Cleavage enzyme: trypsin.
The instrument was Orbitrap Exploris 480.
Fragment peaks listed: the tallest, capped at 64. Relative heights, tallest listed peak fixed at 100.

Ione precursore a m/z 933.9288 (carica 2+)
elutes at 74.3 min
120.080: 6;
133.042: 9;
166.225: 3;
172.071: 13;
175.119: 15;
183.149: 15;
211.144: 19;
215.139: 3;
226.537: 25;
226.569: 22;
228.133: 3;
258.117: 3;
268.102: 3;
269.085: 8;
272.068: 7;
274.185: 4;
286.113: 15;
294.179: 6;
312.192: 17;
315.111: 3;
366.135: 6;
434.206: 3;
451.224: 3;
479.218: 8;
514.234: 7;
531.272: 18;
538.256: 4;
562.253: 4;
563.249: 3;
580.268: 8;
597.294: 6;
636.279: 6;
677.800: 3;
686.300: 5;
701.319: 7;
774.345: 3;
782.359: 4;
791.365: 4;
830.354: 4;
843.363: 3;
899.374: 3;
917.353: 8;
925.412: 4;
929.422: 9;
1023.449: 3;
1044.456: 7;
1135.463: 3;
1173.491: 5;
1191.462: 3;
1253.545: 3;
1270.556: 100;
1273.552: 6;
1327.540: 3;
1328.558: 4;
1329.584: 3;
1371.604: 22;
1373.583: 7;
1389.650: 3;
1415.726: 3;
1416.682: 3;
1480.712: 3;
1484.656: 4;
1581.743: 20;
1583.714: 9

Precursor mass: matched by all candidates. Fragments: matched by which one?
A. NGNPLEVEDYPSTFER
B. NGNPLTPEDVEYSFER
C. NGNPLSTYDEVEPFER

B
How many b and y ions does each candidate match? 8 for A, 17 for B and 8 for C.

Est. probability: 0.99
Identified fragments: 120.080 [imm(F)], 172.071 [b2], 175.119 [y1], 183.149 [PL-28 internal], 211.144 [PL internal], 215.139 [LT internal], 258.117 [a3], 268.102 [b3-18], 269.085 [b3-17], 286.113 [b3], 366.135 [b4-17], 434.206 [y3-17], 451.224 [y3], 479.218 [b5-17], 538.256 [y4], 580.268 [b6-17], 597.294 [b6], 677.800 [y11-17^2+], 686.300 [y11^2+], 701.319 [y5], 782.359 [y13-18^2+], 791.365 [y13^2+], 830.354 [y6], 925.412 [precursor-17^2+], 929.422 [y7], 1044.456 [y8], 1173.491 [y9], 1253.545 [y10-17], 1270.556 [y10], 1329.584 [b12], 1371.604 [y11], 1484.656 [y12], 1581.743 [y13]